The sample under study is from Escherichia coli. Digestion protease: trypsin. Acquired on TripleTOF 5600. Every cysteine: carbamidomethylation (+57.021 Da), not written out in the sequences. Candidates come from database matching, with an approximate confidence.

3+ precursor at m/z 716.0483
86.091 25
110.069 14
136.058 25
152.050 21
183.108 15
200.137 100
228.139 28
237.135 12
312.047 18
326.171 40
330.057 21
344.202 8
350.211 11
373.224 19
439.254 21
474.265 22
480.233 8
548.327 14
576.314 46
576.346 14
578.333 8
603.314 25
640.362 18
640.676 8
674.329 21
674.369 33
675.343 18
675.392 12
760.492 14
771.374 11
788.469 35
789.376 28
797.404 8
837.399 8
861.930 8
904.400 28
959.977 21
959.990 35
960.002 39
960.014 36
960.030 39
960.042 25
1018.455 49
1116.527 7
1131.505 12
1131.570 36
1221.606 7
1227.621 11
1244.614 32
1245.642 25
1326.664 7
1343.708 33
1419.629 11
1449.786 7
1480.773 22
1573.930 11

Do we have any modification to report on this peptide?
The answer is no.

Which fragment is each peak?
110.069 H immonium
200.137 a2
228.139 b2
326.171 int PVE
373.224 y3
439.254 int IPVE
474.265 y4
576.314 int PVELH
603.314 y5
771.374 y7-18
789.376 y7
797.404 y14(2+)
861.930 y15(2+)
904.400 y8
960.002 y17(2+)
1018.455 y9
1244.614 y11
1326.664 y12-17

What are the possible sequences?
NIPVELHVLLNDDAETPTR
Confidence: 0.99

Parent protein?
Glutaredoxin 2 (grxB, P0AC61), residues 23 to 41.